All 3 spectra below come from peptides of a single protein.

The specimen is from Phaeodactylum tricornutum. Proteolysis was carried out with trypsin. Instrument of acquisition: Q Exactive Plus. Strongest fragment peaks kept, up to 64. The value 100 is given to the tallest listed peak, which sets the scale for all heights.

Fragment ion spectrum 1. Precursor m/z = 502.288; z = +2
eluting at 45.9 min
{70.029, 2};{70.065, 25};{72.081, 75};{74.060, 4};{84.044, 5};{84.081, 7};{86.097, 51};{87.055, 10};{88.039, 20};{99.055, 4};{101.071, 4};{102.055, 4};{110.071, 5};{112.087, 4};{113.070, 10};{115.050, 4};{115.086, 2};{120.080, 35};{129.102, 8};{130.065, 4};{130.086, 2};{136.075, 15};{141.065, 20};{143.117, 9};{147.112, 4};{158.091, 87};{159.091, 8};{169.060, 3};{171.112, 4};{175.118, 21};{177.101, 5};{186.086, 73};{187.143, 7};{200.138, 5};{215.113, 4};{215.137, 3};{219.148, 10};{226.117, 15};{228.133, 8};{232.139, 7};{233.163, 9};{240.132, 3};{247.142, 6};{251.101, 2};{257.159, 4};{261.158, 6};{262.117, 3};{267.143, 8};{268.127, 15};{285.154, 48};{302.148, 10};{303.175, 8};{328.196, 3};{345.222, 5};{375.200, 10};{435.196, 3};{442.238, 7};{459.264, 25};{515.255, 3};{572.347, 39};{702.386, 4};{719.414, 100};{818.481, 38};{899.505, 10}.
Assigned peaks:
ion	m/z
y1 +R	175.118
y2 +G	232.139
y3 +L	345.222
y4 +N	459.264
y5 +I	572.347
y6 +F	719.414
y7 +V	818.481
b2 +NA	186.086
b3 +V	285.154
y2-17	215.113
y3-17	328.196
y4-17	442.238
y6-17	702.386
b2-17	169.060
b3-18	267.143
b3-17	268.127
a1	87.055
a2	158.091
a3	257.159
internal-AV-28	143.117
internal-AV	171.112
internal-IN-28	200.138
internal-VF-28	219.148
internal-IN	228.133
internal-FI-28	233.163
internal-VF	247.142
internal-FI	261.158
internal-FIN	375.200
V immonium	72.081
L/I immonium	86.097
R-17 immonium	112.087
F immonium	120.080
Peptide: NAVFINLGR
Conf.: 0.99
Close rivals: none

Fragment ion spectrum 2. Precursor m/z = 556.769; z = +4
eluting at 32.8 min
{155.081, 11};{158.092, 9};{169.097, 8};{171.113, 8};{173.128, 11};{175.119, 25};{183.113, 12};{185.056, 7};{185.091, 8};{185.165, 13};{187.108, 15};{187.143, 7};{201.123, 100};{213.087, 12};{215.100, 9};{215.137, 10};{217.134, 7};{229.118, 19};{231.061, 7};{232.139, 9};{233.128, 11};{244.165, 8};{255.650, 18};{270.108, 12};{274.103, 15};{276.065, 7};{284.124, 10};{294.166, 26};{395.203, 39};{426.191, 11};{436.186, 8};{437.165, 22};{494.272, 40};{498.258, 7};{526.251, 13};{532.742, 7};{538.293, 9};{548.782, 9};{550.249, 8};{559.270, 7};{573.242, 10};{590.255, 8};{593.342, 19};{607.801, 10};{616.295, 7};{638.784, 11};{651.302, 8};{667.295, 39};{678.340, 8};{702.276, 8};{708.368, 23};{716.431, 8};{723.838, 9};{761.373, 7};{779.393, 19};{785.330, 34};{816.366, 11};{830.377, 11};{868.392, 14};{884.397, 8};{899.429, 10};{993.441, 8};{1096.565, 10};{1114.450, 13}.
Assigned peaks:
ion	m/z
y1 +R	175.119
y2 +G	232.139
y3 +Y	395.203
y4 +V	494.272
y5 +V	593.342
y6 +D	708.368
y7 +C[Carbamidomethyl]	868.392
b2 +RH	294.166
b4 +PF	538.293
b9	1096.565
b9(2+)	548.782
b13(2+)	816.366
y1-17	158.092
y7-17(2+)	426.191
b3-18(2+)	187.108
Peptide: RHPFLSKDDPYC[Carbamidomethyl]DVVYGR
Conf.: 0.99
Close rivals: none

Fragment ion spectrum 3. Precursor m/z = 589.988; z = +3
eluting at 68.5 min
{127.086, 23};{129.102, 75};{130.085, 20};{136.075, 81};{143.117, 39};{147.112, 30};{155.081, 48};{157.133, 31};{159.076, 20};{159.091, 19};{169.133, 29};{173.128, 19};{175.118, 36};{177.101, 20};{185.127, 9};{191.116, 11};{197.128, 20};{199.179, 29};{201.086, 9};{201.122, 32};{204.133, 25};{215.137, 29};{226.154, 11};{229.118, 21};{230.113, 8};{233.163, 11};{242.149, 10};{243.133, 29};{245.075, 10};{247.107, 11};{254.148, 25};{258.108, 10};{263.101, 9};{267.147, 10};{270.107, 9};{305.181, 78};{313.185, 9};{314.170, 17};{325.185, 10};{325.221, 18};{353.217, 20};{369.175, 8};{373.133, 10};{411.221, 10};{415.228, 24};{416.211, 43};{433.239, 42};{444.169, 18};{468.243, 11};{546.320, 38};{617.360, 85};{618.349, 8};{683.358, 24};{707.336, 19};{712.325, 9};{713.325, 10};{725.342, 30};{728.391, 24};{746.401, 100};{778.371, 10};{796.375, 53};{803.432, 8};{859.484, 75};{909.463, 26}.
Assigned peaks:
ion	m/z
y1 +K	147.112
y2 +G	204.133
y3 +T	305.181
y4 +Q	433.239
y5 +L	546.320
y6 +A	617.360
y7 +E	746.401
y8 +I	859.484
b2 +GP	155.081
b3 +V	254.148
b4 +V	353.217
b5 +D	468.243
b7 +EQ	725.342
b8 +A	796.375
b9 +L	909.463
y1-18	129.102
y1-17	130.085
y4-18	415.228
y4-17	416.211
y7-18	728.391
b7-18	707.336
b8-18	778.371
a2	127.086
a3	226.154
a4	325.221
internal-AL-28	157.133
internal-TG	159.076
internal-PV-28	169.133
internal-AL	185.127
internal-PV	197.128
internal-EA	201.086
internal-IE-28	215.137
internal-QT	230.113
internal-LQ	242.149
internal-IE	243.133
internal-DE	245.075
internal-EQ	258.108
internal-QAL	313.185
internal-VVD	314.170
internal-DEQ	373.133
internal-PVVD	411.221
internal-DEQA	444.169
Peptide: GPVVDEQALIEALQTGK
Conf.: 0.99
Close rivals: none

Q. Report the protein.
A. 2-hydroxyacid dehydrogenase (PHATRDRAFT_48946, B7G8Z0).

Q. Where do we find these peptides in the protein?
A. RHPFLSKDDPYCDVVYGR (264-281), NAVFINLGR (321-329), GPVVDEQALIEALQTGK (330-346).

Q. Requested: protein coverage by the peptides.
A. That is 44 of 417 residues, so 11%.